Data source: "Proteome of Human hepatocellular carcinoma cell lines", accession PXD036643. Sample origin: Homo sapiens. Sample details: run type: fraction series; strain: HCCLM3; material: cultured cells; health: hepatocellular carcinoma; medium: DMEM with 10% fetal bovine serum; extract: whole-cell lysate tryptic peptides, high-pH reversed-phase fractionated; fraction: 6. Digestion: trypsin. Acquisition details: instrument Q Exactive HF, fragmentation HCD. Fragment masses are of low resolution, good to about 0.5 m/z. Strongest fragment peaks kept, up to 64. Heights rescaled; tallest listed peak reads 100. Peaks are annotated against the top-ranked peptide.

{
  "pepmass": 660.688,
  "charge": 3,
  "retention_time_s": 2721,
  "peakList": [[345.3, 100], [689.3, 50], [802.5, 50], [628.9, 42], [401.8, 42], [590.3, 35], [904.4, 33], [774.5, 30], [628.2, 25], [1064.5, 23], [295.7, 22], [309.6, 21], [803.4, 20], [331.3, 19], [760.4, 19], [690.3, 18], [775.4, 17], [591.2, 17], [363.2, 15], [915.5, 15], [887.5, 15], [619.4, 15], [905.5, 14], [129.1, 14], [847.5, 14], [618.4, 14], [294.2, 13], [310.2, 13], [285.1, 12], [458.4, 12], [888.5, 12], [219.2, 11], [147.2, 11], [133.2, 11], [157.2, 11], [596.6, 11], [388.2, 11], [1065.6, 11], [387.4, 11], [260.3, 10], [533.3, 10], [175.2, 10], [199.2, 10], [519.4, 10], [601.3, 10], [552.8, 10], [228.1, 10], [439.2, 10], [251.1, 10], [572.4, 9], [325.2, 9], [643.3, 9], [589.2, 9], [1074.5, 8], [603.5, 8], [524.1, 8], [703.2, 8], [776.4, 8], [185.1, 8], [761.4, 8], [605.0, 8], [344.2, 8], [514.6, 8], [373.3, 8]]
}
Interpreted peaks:
| m/z | ion |
|---|---|
| 147.2 | y1 |
| 533.3 | y5 |
| 590.3 | y6 |
| 295.7 | y6^2+ |
| 703.2 | y7 |
| 760.4 | y8 |
| 847.5 | y9 |
| 904.4 | y10 |
| 1064.5 | y11 |
| 589.2 | y12^2+ |
| 294.2 | b2 |
| 519.4 | b4 |
| 260.3 | b4^2+ |
| 618.4 | b5 |
| 309.6 | b5^2+ |
| 689.3 | b6 |
| 345.3 | b6^2+ |
| 802.5 | b7 |
| 401.8 | b7^2+ |
| 915.5 | b8 |
| 129.1 | y1-H2O |
| 373.3 | b3-H2O |
| 774.5 | a7 |
| 887.5 | a8 |
| 363.2 | y3 or a3 |
| 601.3 | b5-NH3 or b11-H2O^2+ |
| 591.2 | y6 isotope |
| 690.3 | b6 isotope |
| 761.4 | y8 isotope |
| 803.4 | b7 isotope |
| 905.5 | y10 isotope |
| 1065.6 | y11 isotope |
Top hit: HRPQVAIIC(+57.02)GSGLGGLTDK isolated at M+1
Reliability: strong
Close rivals: GDLFGKALNLNTDFVSLR, very weak
Modified residues: carbamidomethylation on C9
Formula: C84H143N27O26S
Calculated monoisotopic mass: 1978.0418 Da
Bond coverage: 13 of 18
Order not fixed by the main ion series: H1-R2, P3-Q4, G15-D18